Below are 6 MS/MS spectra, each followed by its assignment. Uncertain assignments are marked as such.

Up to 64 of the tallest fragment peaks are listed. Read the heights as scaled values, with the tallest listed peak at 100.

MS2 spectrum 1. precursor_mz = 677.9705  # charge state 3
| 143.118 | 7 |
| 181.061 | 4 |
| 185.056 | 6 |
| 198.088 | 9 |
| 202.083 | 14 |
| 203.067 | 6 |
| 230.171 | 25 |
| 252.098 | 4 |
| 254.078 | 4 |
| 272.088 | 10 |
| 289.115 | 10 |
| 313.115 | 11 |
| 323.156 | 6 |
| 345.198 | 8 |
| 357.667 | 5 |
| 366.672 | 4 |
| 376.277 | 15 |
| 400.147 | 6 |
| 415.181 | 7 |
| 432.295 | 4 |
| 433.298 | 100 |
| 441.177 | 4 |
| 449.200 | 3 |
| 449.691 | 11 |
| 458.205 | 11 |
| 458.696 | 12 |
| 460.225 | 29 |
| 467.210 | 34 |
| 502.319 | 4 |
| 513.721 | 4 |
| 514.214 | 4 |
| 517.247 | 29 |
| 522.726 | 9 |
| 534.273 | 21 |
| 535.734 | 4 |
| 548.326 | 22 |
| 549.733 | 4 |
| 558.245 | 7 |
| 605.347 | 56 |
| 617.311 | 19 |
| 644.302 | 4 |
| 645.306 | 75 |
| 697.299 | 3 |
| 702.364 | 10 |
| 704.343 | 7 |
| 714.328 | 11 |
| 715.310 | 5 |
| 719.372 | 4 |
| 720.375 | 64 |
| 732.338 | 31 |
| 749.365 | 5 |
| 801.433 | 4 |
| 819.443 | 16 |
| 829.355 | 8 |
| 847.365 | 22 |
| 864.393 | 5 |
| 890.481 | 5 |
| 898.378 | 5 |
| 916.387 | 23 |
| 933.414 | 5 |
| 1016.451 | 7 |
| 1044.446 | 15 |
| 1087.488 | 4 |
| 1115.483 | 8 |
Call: [TMT6plex]-DDGQSDS[Phospho]QAVDGDGK[TMT6plex]
ID confidence: very high
Next best: none in contention
Matched peaks:
| 143.118 | 7 | ?
| 181.061 | 4 | ?
| 185.056 | 6 | internal SD-H2O
| 198.088 | 9 | ?
| 202.083 | 14 | ?
| 203.067 | 6 | internal SD
| 230.171 | 25 | cleaved tag
| 252.098 | 4 | ?
| 254.078 | 4 | ?
| 272.088 | 10 | ?
| 289.115 | 10 | ?
| 313.115 | 11 | ?
| 323.156 | 6 | ?
| 345.198 | 8 | b1
| 357.667 | 5 | ?
| 366.672 | 4 | ?
| 376.277 | 15 | y1
| 400.147 | 6 | ?
| 415.181 | 7 | ?
| 432.295 | 4 | ?
| 433.298 | 100 | y2
| 441.177 | 4 | ?
| 449.200 | 3 | ?
| 449.691 | 11 | ?
| 458.205 | 11 | ?
| 458.696 | 12 | ?
| 460.225 | 29 | b2
| 467.210 | 34 | ?
| 502.319 | 4 | ?
| 513.721 | 4 | ?
| 514.214 | 4 | ?
| 517.247 | 29 | b3
| 522.726 | 9 | ?
| 534.273 | 21 | ?
| 535.734 | 4 | ?
| 548.326 | 22 | y3
| 549.733 | 4 | ?
| 558.245 | 7 | ?
| 605.347 | 56 | y4
| 617.311 | 19 | a4
| 644.302 | 4 | ?
| 645.306 | 75 | b4
| 697.299 | 3 | ?
| 702.364 | 10 | y5-H2O
| 704.343 | 7 | a5
| 714.328 | 11 | b5-H2O
| 715.310 | 5 | b5-NH3
| 719.372 | 4 | ?
| 720.375 | 64 | y5
| 732.338 | 31 | b5
| 749.365 | 5 | ?
| 801.433 | 4 | y6-H2O
| 819.443 | 16 | y6
| 829.355 | 8 | b6-H2O
| 847.365 | 22 | b6
| 864.393 | 5 | ?
| 890.481 | 5 | y7
| 898.378 | 5 | ?
| 916.387 | 23 | b7-H3PO4
| 933.414 | 5 | ?
| 1016.451 | 7 | precursor++
| 1044.446 | 15 | b8-H3PO4
| 1087.488 | 4 | ?
| 1115.483 | 8 | b9-H3PO4

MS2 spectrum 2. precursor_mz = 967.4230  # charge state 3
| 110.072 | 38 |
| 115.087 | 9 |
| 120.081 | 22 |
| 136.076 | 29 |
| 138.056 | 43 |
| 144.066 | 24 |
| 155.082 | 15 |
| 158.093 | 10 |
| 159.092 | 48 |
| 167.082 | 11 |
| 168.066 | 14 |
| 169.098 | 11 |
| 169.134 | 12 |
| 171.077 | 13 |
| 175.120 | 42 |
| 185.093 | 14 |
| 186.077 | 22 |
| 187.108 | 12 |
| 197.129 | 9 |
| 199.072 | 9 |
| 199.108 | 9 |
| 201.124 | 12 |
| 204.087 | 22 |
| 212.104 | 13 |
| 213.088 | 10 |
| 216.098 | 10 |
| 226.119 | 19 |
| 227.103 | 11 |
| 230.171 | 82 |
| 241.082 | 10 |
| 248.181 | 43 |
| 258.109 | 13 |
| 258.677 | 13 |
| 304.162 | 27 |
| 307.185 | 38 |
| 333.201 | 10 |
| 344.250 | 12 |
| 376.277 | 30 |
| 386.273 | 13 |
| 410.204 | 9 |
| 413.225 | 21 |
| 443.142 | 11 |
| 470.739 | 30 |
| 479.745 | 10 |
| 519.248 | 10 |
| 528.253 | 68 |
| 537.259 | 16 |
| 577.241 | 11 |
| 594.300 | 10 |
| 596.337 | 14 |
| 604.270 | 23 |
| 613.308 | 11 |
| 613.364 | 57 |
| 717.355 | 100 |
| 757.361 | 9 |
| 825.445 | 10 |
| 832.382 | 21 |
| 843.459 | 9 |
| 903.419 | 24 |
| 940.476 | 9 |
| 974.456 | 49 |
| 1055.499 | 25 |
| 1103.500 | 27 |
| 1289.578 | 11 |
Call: [TMT6plex]-RSAS[Phospho]PDDDLGSSNWEAADLGNEER
ID confidence: high
Next best: none in contention
Matched peaks:
| 110.072 | 38 | ?
| 115.087 | 9 | ?
| 120.081 | 22 | ?
| 136.076 | 29 | ?
| 138.056 | 43 | ?
| 144.066 | 24 | ?
| 155.082 | 15 | ?
| 158.093 | 10 | y1-NH3
| 159.092 | 48 | immonium W
| 167.082 | 11 | ?
| 168.066 | 14 | ?
| 169.098 | 11 | ?
| 169.134 | 12 | ?
| 171.077 | 13 | ?
| 175.120 | 42 | y1
| 185.093 | 14 | internal PD-CO
| 186.077 | 22 | ?
| 187.108 | 12 | ?
| 197.129 | 9 | ?
| 199.072 | 9 | ?
| 199.108 | 9 | ?
| 201.124 | 12 | ?
| 204.087 | 22 | ?
| 212.104 | 13 | ?
| 213.088 | 10 | internal PD
| 216.098 | 10 | ?
| 226.119 | 19 | ?
| 227.103 | 11 | ?
| 230.171 | 82 | cleaved tag
| 241.082 | 10 | ?
| 248.181 | 43 | ?
| 258.109 | 13 | internal AAD
| 258.677 | 13 | ?
| 304.162 | 27 | y2
| 307.185 | 38 | b4-H3PO4++
| 333.201 | 10 | ?
| 344.250 | 12 | ?
| 376.277 | 30 | ?
| 386.273 | 13 | b1
| 410.204 | 9 | ?
| 413.225 | 21 | b6-H3PO4++
| 443.142 | 11 | internal PDDD
| 470.739 | 30 | b7-H3PO4++
| 479.745 | 10 | ?
| 519.248 | 10 | ?
| 528.253 | 68 | b8-H3PO4++
| 537.259 | 16 | ?
| 577.241 | 11 | b8++
| 594.300 | 10 | ?
| 596.337 | 14 | ?
| 604.270 | 23 | y5
| 613.308 | 11 | b10-H3PO4++
| 613.364 | 57 | b4-H3PO4
| 717.355 | 100 | y6
| 757.361 | 9 | b13-H3PO4++
| 825.445 | 10 | b6-H3PO4
| 832.382 | 21 | y7
| 843.459 | 9 | ?
| 903.419 | 24 | y8
| 940.476 | 9 | b7-H3PO4
| 974.456 | 49 | y9
| 1055.499 | 25 | b8-H3PO4
| 1103.500 | 27 | y10
| 1289.578 | 11 | y11

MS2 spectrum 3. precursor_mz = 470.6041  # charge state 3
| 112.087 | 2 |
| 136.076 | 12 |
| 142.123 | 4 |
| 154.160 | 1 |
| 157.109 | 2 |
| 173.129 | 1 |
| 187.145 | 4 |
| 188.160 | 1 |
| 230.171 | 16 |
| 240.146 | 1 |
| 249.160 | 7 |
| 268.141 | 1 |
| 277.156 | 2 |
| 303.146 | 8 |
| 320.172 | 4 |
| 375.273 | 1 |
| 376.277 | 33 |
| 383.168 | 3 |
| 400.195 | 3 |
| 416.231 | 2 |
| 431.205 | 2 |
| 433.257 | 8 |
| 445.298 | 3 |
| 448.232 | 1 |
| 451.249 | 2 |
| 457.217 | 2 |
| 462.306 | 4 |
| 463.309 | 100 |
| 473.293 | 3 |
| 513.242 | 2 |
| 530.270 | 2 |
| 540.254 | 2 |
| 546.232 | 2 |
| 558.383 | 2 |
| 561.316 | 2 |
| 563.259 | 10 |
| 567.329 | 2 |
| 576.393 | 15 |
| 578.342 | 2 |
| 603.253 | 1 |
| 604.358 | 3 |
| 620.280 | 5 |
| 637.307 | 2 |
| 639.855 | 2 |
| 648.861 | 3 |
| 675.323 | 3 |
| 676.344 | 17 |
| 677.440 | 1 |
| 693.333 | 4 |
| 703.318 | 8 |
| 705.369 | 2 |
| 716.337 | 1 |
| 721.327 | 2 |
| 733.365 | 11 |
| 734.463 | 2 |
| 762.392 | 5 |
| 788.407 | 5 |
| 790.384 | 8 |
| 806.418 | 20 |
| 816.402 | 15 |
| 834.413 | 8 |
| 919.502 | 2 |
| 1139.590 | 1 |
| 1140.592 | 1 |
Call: [TMT6plex]-FY[Phospho]TLLSK[TMT6plex]
ID confidence: high
Next best: none in contention
Matched peaks:
| 112.087 | 2 | ?
| 136.076 | 12 | immonium Y
| 142.123 | 4 | ?
| 154.160 | 1 | ?
| 157.109 | 2 | ?
| 173.129 | 1 | ?
| 187.145 | 4 | ?
| 188.160 | 1 | ?
| 230.171 | 16 | cleaved tag
| 240.146 | 1 | ?
| 249.160 | 7 | ?
| 268.141 | 1 | ?
| 277.156 | 2 | ?
| 303.146 | 8 | ?
| 320.172 | 4 | ?
| 375.273 | 1 | ?
| 376.277 | 33 | y1
| 383.168 | 3 | ?
| 400.195 | 3 | ?
| 416.231 | 2 | ?
| 431.205 | 2 | ?
| 433.257 | 8 | ?
| 445.298 | 3 | y2-H2O
| 448.232 | 1 | ?
| 451.249 | 2 | ?
| 457.217 | 2 | ?
| 462.306 | 4 | ?
| 463.309 | 100 | y2
| 473.293 | 3 | ?
| 513.242 | 2 | ?
| 530.270 | 2 | ?
| 540.254 | 2 | ?
| 546.232 | 2 | ?
| 558.383 | 2 | y3-H2O
| 561.316 | 2 | ?
| 563.259 | 10 | ?
| 567.329 | 2 | ?
| 576.393 | 15 | y3
| 578.342 | 2 | ?
| 603.253 | 1 | ?
| 604.358 | 3 | ?
| 620.280 | 5 | b2
| 637.307 | 2 | ?
| 639.855 | 2 | ?
| 648.861 | 3 | ?
| 675.323 | 3 | ?
| 676.344 | 17 | ?
| 677.440 | 1 | ?
| 693.333 | 4 | a3
| 703.318 | 8 | b3-H2O
| 705.369 | 2 | ?
| 716.337 | 1 | ?
| 721.327 | 2 | b3
| 733.365 | 11 | ?
| 734.463 | 2 | ?
| 762.392 | 5 | ?
| 788.407 | 5 | ?
| 790.384 | 8 | ?
| 806.418 | 20 | a4
| 816.402 | 15 | b4-H2O
| 834.413 | 8 | b4
| 919.502 | 2 | ?
| 1139.590 | 1 | ?
| 1140.592 | 1 | ?

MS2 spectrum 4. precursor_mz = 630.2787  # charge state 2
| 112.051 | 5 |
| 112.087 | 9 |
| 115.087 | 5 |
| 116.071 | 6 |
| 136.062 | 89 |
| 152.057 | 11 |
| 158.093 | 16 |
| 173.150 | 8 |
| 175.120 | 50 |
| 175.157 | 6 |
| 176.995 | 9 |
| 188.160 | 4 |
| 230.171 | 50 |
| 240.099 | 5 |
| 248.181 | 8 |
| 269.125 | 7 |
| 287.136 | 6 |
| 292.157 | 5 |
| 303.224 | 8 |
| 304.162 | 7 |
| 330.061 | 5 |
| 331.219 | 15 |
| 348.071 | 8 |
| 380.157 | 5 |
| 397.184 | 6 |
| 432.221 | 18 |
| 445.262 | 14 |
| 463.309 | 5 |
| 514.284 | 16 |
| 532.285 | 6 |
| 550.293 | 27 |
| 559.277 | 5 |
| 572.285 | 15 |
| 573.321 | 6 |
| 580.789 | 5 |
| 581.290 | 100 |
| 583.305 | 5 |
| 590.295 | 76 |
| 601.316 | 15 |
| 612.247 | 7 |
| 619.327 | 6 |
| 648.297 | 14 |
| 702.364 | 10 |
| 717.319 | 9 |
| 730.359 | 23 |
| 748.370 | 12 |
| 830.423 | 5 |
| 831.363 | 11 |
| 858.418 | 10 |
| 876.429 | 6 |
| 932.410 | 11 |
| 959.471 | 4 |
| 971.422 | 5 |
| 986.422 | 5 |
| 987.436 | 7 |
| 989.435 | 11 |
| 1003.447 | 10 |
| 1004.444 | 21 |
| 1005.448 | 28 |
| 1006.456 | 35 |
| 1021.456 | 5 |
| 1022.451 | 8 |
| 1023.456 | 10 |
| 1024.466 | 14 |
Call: [TMT6plex]-TNS[Phospho]SEQER
ID confidence: high
Next best: [TMT6plex]-TNSS[Phospho]EQER (very low)
Matched peaks for the leading candidate:
| 112.051 | 5 | ?
| 112.087 | 9 | immonium R-NH3
| 115.087 | 5 | ?
| 116.071 | 6 | ?
| 136.062 | 89 | ?
| 152.057 | 11 | ?
| 158.093 | 16 | y1-NH3
| 173.150 | 8 | ?
| 175.120 | 50 | y1
| 175.157 | 6 | ?
| 176.995 | 9 | ?
| 188.160 | 4 | ?
| 230.171 | 50 | cleaved tag
| 240.099 | 5 | ?
| 248.181 | 8 | ?
| 269.125 | 7 | ?
| 287.136 | 6 | y2-NH3
| 292.157 | 5 | ?
| 303.224 | 8 | a1
| 304.162 | 7 | y2
| 330.061 | 5 | ?
| 331.219 | 15 | b1
| 348.071 | 8 | ?
| 380.157 | 5 | ?
| 397.184 | 6 | ?
| 432.221 | 18 | y3
| 445.262 | 14 | b2
| 463.309 | 5 | ?
| 514.284 | 16 | b3-H3PO4
| 532.285 | 6 | ?
| 550.293 | 27 | ?
| 559.277 | 5 | ?
| 572.285 | 15 | ?
| 573.321 | 6 | ?
| 580.789 | 5 | ?
| 581.290 | 100 | precursor-H3PO4++
| 583.305 | 5 | ?
| 590.295 | 76 | ?
| 601.316 | 15 | b4-H3PO4
| 612.247 | 7 | ?
| 619.327 | 6 | ?
| 648.297 | 14 | y5
| 702.364 | 10 | ?
| 717.319 | 9 | y6-H3PO4
| 730.359 | 23 | b5-H3PO4
| 748.370 | 12 | ?
| 830.423 | 5 | ?
| 831.363 | 11 | y7-H3PO4
| 858.418 | 10 | b6-H3PO4
| 876.429 | 6 | ?
| 932.410 | 11 | ?
| 959.471 | 4 | ?
| 971.422 | 5 | ?
| 986.422 | 5 | ?
| 987.436 | 7 | ?
| 989.435 | 11 | ?
| 1003.447 | 10 | ?
| 1004.444 | 21 | ?
| 1005.448 | 28 | ?
| 1006.456 | 35 | ?
| 1021.456 | 5 | ?
| 1022.451 | 8 | ?
| 1023.456 | 10 | ?
| 1024.466 | 14 | ?

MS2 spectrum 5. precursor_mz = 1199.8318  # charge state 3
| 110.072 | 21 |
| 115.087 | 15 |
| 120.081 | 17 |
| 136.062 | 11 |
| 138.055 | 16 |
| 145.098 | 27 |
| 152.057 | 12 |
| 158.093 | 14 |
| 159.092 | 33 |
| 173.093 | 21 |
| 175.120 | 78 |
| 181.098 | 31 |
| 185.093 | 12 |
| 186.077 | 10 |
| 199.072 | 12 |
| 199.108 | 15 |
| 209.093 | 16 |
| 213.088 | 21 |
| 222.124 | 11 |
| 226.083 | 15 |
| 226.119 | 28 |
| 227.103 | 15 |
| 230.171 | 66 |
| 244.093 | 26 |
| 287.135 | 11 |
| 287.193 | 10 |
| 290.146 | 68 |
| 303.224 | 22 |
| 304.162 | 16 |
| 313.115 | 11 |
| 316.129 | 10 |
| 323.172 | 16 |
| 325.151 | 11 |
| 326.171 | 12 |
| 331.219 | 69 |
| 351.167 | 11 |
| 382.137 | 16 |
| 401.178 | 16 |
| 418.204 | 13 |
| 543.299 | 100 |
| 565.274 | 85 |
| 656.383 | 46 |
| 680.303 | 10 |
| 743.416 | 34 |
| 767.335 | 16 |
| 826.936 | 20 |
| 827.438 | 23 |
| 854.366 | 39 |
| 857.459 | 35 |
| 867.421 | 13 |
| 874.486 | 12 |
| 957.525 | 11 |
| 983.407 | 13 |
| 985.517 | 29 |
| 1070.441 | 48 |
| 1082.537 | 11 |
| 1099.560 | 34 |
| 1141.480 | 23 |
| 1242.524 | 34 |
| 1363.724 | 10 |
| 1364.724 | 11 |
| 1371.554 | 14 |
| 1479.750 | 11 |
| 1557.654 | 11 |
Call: unknown

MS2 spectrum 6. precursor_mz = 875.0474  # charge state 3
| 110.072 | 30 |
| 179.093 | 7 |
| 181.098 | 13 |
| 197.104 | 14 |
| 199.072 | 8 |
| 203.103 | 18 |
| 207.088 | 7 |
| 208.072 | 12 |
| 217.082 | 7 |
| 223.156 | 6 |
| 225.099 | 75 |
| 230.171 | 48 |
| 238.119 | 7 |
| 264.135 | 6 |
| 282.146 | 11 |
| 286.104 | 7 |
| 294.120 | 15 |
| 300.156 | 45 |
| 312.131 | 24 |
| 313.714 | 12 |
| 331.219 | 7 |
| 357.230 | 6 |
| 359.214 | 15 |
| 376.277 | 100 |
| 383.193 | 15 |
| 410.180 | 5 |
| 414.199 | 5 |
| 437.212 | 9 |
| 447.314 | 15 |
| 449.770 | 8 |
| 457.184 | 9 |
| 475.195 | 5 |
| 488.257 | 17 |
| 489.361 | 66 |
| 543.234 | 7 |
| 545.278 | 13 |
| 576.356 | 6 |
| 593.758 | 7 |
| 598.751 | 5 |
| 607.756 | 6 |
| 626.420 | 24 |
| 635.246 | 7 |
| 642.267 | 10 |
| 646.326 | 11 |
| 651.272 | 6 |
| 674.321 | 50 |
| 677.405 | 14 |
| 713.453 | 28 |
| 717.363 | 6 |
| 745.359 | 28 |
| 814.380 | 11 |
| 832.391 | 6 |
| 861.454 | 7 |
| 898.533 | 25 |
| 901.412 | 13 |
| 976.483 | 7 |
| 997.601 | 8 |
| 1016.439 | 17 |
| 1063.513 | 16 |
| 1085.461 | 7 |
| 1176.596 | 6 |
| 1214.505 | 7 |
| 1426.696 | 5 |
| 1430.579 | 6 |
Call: [TMT6plex]-EEGEASS[Phospho]DS[Phospho]ESEVGQSHIK[TMT6plex]
ID confidence: very low
Next best: [TMT6plex]-EEGEASS[Phospho]DSES[Phospho]EVGQSHIK[TMT6plex] (very low); [TMT6plex]-EEGEASSDS[Phospho]ES[Phospho]EVGQSHIK[TMT6plex] (very low)
Matched peaks for the leading candidate:
| 110.072 | 30 | immonium H
| 179.093 | 7 | ?
| 181.098 | 13 | ?
| 197.104 | 14 | internal SH-CO
| 199.072 | 8 | internal ES-H2O
| 203.103 | 18 | ?
| 207.088 | 7 | internal SH-H2O
| 208.072 | 12 | ?
| 217.082 | 7 | internal ES
| 223.156 | 6 | ?
| 225.099 | 75 | internal SH
| 230.171 | 48 | cleaved tag
| 238.119 | 7 | ?
| 264.135 | 6 | ?
| 282.146 | 11 | ?
| 286.104 | 7 | ?
| 294.120 | 15 | ?
| 300.156 | 45 | ?
| 312.131 | 24 | ?
| 313.714 | 12 | y3++
| 331.219 | 7 | a1
| 357.230 | 6 | y4++
| 359.214 | 15 | b1
| 376.277 | 100 | y1
| 383.193 | 15 | ?
| 410.180 | 5 | internal GQSH
| 414.199 | 5 | internal EVGQ
| 437.212 | 9 | ?
| 447.314 | 15 | ?
| 449.770 | 8 | y6++
| 457.184 | 9 | ?
| 475.195 | 5 | ?
| 488.257 | 17 | b2
| 489.361 | 66 | y2
| 543.234 | 7 | ?
| 545.278 | 13 | b3
| 576.356 | 6 | ?
| 593.758 | 7 | ?
| 598.751 | 5 | ?
| 607.756 | 6 | ?
| 626.420 | 24 | y3
| 635.246 | 7 | ?
| 642.267 | 10 | ?
| 646.326 | 11 | a4
| 651.272 | 6 | ?
| 674.321 | 50 | b4
| 677.405 | 14 | ?
| 713.453 | 28 | y4
| 717.363 | 6 | a5
| 745.359 | 28 | b5
| 814.380 | 11 | b6-H2O
| 832.391 | 6 | b6
| 861.454 | 7 | ?
| 898.533 | 25 | y6
| 901.412 | 13 | b7-H3PO4
| 976.483 | 7 | ?
| 997.601 | 8 | y7
| 1016.439 | 17 | b8-H3PO4
| 1063.513 | 16 | ?
| 1085.461 | 7 | ?
| 1176.596 | 6 | ?
| 1214.505 | 7 | ?
| 1426.696 | 5 | ?
| 1430.579 | 6 | ?

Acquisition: The origin of the sample is Mus musculus.